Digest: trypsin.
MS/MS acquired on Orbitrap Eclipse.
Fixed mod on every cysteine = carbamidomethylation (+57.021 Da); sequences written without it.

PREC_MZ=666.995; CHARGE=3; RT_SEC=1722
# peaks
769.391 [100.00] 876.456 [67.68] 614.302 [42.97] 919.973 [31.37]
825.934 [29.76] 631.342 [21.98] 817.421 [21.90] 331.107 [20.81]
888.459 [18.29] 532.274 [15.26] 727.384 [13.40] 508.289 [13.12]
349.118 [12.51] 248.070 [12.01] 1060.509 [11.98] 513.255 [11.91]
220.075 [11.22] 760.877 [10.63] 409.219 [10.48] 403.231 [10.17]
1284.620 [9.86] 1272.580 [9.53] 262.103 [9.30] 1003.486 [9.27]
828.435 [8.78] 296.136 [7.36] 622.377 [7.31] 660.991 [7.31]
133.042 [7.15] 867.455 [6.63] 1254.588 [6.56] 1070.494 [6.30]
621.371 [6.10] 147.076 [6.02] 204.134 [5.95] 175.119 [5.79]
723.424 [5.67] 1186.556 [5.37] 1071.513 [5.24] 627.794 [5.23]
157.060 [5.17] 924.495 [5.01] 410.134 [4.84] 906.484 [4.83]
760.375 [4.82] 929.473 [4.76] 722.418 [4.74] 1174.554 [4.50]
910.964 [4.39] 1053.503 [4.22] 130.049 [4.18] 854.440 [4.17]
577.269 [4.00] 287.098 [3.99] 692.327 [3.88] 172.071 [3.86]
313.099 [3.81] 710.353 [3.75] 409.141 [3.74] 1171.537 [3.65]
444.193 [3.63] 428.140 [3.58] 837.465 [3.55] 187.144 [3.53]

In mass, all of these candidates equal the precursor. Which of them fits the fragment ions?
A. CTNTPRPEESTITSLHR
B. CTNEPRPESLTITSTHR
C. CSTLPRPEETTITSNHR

Answer: C (CSTLPRPEETTITSNHR). Matches (b and y ions) = 2 for A, 3 for B and 16 for C.

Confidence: very strong
Peak annotations:
769.39	y13^2
876.46	y15^2
614.30	y5
919.97	y16^2
825.93	y14^2
817.42	y14-NH3^2
331.11	b3-H2O
727.38	y6
349.12	b3
248.07	b2
513.26	y4
220.08	a2
760.88	y13-NH3^2
1284.62	y11
1272.58	b11
828.44	y7
660.99	precursor-H2O^3
133.04	a1
867.46	y15-H2O^2
1254.59	b11-H2O
1070.49	b9
175.12	y1
627.79	b11-H2O^2
929.47	y8
910.96	y16-H2O^2
577.27	b10-H2O^2
710.35	y6-NH3
1171.54	b10
444.19	b4-H2O
Probably co-isolated: ASHLVLTGGSM[Oxidation]DQ (2+, m/z 666.32): y1 147.08, y2 262.10, b3 296.14, y3 409.14, b4 409.22, b5 508.29, b6 621.37, b7 722.42